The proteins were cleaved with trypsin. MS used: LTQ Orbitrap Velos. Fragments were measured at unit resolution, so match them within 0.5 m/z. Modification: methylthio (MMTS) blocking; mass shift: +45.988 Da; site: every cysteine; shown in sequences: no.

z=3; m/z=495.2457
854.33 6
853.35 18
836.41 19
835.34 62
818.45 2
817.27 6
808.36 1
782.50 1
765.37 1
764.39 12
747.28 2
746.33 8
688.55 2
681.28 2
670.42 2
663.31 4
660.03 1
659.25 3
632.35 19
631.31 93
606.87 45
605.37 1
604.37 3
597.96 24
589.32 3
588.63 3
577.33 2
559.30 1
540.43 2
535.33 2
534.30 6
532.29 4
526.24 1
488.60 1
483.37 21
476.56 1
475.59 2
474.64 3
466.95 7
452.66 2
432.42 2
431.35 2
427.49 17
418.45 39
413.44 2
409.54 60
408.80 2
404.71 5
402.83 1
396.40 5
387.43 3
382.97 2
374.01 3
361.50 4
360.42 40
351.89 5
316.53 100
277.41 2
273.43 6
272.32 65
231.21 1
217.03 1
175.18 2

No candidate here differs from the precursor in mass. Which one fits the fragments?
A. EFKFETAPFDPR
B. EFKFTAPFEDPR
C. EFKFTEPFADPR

A - EFKFETAPFDPR. Matched b and y ions stand at 17 for A, 9 for B and 11 for C.

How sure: confident
Annotated peaks: 272.32 (y2) | 316.53 (y5++) | 351.89 (y6++) | 418.45 (b7-H2O++) | 427.49 (b7++) | 597.96 (b10-H2O++) | 604.37 (y10++) | 606.87 (b10++) | 631.31 (y5) | 632.35 (y5 13C) | 663.31 (b5-H2O) | 681.28 (b5) | 764.39 (b6-H2O) | 765.37 (b6-H2O 13C) | 853.35 (b7) | 854.33 (b7 13C)